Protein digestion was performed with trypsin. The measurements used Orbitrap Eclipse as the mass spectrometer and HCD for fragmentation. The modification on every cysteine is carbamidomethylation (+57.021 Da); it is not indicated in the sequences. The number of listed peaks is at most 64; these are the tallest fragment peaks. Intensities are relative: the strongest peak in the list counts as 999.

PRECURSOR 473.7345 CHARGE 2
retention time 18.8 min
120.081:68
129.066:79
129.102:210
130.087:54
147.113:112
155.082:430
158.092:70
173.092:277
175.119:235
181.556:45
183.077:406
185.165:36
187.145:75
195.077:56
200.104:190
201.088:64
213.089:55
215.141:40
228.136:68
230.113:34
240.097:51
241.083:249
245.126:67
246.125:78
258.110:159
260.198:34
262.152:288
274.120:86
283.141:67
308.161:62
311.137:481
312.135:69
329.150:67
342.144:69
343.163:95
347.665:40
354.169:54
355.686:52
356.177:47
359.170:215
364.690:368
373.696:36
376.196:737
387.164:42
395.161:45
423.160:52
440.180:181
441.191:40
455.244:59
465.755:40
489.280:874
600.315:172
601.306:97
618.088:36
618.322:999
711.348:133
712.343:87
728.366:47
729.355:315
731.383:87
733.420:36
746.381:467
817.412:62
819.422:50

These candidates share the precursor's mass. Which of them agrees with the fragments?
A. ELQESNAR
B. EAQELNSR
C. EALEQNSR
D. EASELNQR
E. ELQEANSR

B - EAQELNSR.

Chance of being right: 99%
Fragment assignments: 618.322 is y5, 489.280 is y4, 376.196 is y3, 311.137 is b3-H2O, 746.381 is y6, 183.077 is b2-H2O, 364.690 is y6-H2O²⁺, 729.355 is y6-NH3, 262.152 is y2, 173.092 is a2, 175.119 is y1, 359.170 is y3-NH3, 200.104 is internal-AQ, 440.180 is b4-H2O, 600.315 is y5-H2O, 258.110 is internal-QE, 158.092 is y1-NH3, 228.136 is internal-LN, 245.126 is y2-NH3, 329.150 is b3, 201.088 is b2, 817.412 is y7, 240.097 is internal-QE-H2O, 728.366 is y6-H2O, 373.696 is y6²⁺, 230.113 is internal-QE-CO